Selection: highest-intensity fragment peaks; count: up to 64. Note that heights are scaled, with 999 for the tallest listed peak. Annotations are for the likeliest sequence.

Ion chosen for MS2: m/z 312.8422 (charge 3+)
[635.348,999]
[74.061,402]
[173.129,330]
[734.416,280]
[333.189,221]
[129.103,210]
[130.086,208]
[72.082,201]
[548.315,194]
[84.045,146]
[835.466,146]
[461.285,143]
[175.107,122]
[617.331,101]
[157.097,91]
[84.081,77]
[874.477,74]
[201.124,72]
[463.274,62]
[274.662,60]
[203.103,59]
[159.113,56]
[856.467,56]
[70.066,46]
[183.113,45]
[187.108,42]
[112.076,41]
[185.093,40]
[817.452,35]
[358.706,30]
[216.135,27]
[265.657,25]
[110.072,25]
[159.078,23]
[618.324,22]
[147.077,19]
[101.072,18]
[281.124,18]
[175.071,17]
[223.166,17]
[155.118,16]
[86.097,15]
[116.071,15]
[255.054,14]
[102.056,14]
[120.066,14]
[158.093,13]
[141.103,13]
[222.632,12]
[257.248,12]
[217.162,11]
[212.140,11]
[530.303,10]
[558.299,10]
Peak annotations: imm V = 72.082, a1 = 74.061, imm K-NH3 = 84.081, int(SS-CO) = 147.077, y1-NH3 = 158.093, int(TG) = 159.078, int(VS-CO) = 159.113, int(TV-CO) = 173.129, int(SS) = 175.071, a2 = 175.107, int(TV-H2O) = 183.113, b2-H2O = 185.093, int(VS) = 187.108, int(TV) = 201.124, b2 = 203.103, int(SK) = 216.135, y4-NH3++ = 222.632, y5-H2O++ = 265.657, y5++ = 274.662, y3 = 333.189, y7-H2O++ = 358.706, y4 = 461.285, y5-H2O = 530.303, y5 = 548.315, y6-NH3 = 618.324, y6 = 635.348, y7 = 734.416, y8-H2O = 817.452, y8 = 835.466
Proposed peptide: TTVSSKTGR (very high, 99%)
Modified residues: none | Molecular formula: C37H69N13O15 | Monoisotopic mass: 935.5036 Da | Error: +1.2 ppm | Explained intensity: 75% | Protein: Bromodomain adjacent to zinc finger domain protein 1A (BAZ1A, Q9NRL2) | Protein positions: 1305-1313 | Residues whose order the peaks leave open: T7-R9

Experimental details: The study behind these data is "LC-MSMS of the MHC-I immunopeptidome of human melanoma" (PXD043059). The sample was prepared from Homo sapiens. Conditions of this sample: extract: MHC class I immunoprecipitated peptides. The peptides under study were measured in the absence of a protease digestion step. Mass spectrometer used: orbitrap.